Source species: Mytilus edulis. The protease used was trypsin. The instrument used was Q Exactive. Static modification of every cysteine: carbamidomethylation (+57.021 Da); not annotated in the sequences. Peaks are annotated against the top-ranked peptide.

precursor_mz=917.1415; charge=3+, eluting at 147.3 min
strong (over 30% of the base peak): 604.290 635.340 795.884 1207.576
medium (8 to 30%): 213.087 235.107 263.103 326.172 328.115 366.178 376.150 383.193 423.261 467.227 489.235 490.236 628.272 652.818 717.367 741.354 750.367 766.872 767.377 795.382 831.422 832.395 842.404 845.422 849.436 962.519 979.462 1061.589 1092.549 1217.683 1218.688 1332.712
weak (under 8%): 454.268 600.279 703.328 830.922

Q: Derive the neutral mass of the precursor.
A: It is 2748.403 Da, since (m/z − 1.00728) × 3 gives that value.

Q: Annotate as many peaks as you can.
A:
213.087  DP internal
235.107  a2
263.103  b2
326.172  IDP internal
328.115  DPD internal
366.178  IDH internal
376.150  PDY internal
383.193  PIDG internal
423.261  y3
467.227  DHIT internal
489.235  PDYL internal
490.236  b8^2
600.279  a5
604.290  b10^2
628.272  b5
635.340  y5
652.818  b11^2
741.354  b6
750.367  y6
766.872  b13^2
767.377  b13^2 13C
795.382  b14^2
795.884  b14^2 13C
831.422  y7-18
842.404  b7
849.436  y7
962.519  y8
979.462  b8
1061.589  y9
1092.549  b9
1207.576  b10
1217.683  y11
1218.688  y11 13C
1332.712  y12

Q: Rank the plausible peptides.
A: DFIDHITHIDPIDGVVLVDPDYLK, 99%